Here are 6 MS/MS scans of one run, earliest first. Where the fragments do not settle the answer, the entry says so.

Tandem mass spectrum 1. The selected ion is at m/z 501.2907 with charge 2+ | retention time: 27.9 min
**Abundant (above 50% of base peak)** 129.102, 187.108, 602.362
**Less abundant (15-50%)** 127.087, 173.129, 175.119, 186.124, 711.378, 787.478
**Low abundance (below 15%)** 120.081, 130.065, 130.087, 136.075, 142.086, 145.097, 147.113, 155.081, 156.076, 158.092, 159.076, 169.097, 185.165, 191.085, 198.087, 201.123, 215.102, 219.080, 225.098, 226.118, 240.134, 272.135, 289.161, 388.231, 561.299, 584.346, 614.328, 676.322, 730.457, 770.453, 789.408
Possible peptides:
#1 DVGKTLVNR (95%)
Molecular formula: C42H76N14O14
Cleavages seen: 6 of 8
Neutral mass: 1000.567 Da
Peak assignments: 158.092 -> y1-NH3, 175.119 -> y1, 187.108 -> a2, 215.102 -> b2, 272.135 -> y2-NH3, 289.161 -> y2, 388.231 -> y3, 584.346 -> y5-H2O, 602.362 -> y5, 730.457 -> y6, 770.453 -> y7-NH3, 787.478 -> y7

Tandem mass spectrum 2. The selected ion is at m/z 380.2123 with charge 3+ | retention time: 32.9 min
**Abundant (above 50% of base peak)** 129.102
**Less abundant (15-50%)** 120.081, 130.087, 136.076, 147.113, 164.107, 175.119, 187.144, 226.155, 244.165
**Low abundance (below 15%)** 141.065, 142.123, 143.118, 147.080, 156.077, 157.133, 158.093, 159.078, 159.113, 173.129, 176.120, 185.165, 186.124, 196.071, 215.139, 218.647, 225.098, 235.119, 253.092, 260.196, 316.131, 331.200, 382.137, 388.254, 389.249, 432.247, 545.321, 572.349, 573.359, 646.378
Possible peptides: no reliable match
Neutral mass: 1137.615 Da

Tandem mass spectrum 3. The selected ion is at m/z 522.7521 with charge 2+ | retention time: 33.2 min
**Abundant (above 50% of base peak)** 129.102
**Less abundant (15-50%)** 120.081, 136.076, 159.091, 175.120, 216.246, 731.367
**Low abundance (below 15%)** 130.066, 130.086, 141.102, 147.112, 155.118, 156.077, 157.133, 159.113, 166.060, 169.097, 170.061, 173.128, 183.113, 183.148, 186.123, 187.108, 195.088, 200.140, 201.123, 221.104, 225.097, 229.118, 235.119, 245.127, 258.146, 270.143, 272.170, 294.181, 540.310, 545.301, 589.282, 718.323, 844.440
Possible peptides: no peptide assigned
Neutral mass: 1043.490 Da

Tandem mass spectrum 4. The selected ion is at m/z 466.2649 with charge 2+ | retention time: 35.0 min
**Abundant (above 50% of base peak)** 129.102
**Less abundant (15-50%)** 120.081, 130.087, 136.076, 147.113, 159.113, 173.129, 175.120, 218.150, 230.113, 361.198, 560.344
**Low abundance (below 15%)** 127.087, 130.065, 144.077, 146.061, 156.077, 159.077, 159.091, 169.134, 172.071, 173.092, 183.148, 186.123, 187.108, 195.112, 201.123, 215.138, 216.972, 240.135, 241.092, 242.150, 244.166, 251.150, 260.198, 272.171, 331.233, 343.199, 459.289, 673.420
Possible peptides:
#1 NGSLTQLAK (99%)
Molecular formula: C39H70N12O14
Cleavages seen: 7 of 8
Neutral mass: 930.515 Da
Peak assignments: 129.102 -> y1-H2O, 130.087 -> y1-NH3, 144.077 -> a2, 147.113 -> y1, 172.071 -> b2, 201.123 -> y2-NH3, 218.150 -> y2, 241.092 -> b3-H2O, 331.233 -> y3, 343.199 -> int(LTQ), 459.289 -> y4, 560.344 -> y5, 673.420 -> y6

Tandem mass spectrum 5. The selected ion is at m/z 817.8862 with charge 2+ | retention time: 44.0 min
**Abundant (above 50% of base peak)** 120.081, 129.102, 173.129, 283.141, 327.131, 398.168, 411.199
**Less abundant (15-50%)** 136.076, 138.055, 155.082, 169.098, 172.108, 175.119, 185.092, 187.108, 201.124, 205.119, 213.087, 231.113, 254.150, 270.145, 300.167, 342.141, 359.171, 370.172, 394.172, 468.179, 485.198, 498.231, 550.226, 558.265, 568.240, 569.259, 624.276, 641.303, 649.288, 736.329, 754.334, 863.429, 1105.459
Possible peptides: not identified
Neutral mass: 1633.758 Da

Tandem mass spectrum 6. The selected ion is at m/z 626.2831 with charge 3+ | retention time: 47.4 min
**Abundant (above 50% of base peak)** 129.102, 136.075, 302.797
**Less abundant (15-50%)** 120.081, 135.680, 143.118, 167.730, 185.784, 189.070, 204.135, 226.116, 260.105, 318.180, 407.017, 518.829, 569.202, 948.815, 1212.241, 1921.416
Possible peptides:
#1 MGALMGDGHATAESMVNGK (60%)
Neutral mass: 1875.827 Da
Peak assignments: 129.102 -> y1-H2O, 189.070 -> b2, 204.135 -> y2, 260.105 -> b3, 318.180 -> y3

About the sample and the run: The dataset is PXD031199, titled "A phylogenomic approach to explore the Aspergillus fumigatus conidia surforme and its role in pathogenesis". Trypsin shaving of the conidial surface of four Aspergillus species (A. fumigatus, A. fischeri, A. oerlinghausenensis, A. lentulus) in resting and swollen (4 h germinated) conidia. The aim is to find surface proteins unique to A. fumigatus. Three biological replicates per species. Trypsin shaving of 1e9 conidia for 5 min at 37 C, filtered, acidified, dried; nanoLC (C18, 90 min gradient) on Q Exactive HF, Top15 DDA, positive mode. Conditions of this sample: material: conidial surface peptides (trypsin shaving); medium: potato dextrose agar. Proteins were cut into peptides with trypsin. The peptides were measured on Q Exactive HF.